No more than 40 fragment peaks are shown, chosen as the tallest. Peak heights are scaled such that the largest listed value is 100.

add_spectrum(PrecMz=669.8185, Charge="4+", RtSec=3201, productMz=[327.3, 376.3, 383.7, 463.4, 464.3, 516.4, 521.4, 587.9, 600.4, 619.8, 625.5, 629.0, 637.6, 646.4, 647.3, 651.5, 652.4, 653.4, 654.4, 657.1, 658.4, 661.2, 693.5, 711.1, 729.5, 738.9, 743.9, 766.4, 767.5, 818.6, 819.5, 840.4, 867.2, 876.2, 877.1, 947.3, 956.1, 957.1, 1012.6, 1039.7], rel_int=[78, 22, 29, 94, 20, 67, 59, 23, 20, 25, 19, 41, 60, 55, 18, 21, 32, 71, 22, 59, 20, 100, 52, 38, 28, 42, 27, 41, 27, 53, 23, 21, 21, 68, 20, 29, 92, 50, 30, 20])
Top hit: [TMT6plex]-SGAAHLC[Carbamidomethyl]DSQETNC[Carbamidomethyl]STAGHSK[TMT6plex]
Probability: 99%
PTMs: a TMT 6/10/11-plex tag on the N-terminus, carbamidomethylation on C7, carbamidomethylation on C14 and a TMT 6/10/11-plex tag on K21; Chemical formula: C101[13C]8H176N32[15N]2O40S2; Monoisotopic mass: 2675.2434 Da; Precursor mass error: +0.6 ppm; Explained intensity: 59%; Cleavages seen: 11 of 20; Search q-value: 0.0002; Neutral mass: 2675.245 Da; Stretches of unproven order: S1-A4, S9-Q10, N13-G18
Fragment assignments:
463.4: y2
956.1: y15^2
327.3: b5^2
653.4: b5
876.2: y14^2
516.4: b4
521.4: b8^2
646.4: y10^2
818.6: y13^2
693.5: b11^2
629.0: b10^2
711.1: y11^2
1012.6: y16^2
383.7: b6^2
743.9: b12^2
619.8: b10-H2O^2
654.4: b5 isotope
376.3: y1
600.4: y3
464.3: y2 isotope

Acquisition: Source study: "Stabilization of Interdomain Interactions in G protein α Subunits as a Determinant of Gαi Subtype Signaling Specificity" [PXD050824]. The analysed material came from Homo sapiens. Enzymatic digestion was performed using trypsin. Which instrument and fragmentation? Orbitrap Fusion and CID. Fragments were measured at unit resolution, so match them within 0.5 m/z.